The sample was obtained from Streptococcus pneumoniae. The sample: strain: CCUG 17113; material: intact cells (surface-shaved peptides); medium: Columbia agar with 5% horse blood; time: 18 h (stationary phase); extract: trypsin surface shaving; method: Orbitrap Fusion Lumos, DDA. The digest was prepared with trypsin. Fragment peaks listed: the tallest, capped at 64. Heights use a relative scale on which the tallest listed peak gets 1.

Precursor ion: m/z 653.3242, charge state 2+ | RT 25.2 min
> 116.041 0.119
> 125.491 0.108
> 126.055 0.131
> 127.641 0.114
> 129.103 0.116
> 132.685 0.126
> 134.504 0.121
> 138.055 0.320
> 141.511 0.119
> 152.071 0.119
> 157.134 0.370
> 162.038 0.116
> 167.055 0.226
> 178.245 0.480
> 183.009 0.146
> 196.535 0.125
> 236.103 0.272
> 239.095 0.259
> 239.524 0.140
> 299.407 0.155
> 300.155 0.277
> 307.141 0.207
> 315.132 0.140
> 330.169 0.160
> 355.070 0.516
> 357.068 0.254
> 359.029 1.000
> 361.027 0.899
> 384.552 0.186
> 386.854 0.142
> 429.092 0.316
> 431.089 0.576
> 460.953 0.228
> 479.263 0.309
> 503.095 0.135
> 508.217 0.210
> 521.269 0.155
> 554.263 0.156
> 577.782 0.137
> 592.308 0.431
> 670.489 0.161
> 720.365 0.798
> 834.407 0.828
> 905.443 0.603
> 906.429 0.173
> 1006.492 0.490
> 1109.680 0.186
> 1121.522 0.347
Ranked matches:
* ALDTANGAASTSAR, very strong
Modified residues: none
Calculated monoisotopic mass: 1304.6321 Da
Bond coverage: 7 of 13
From protein: Phosphoglucosamine mutase (glmM, Q97PP4)
Protein positions: 177-190
Neutral mass: 1304.634 Da
Residues whose order the peaks leave open: A1-L2, G7-A8, S10-R14
Annotated peaks: {"a2": 157.134, "b3": 300.155, "internal-LDT": 330.169, "y5": 521.269, "y6": 592.308, "y8": 720.365, "y9": 834.407, "y10": 905.443, "y11": 1006.492, "y12": 1121.522}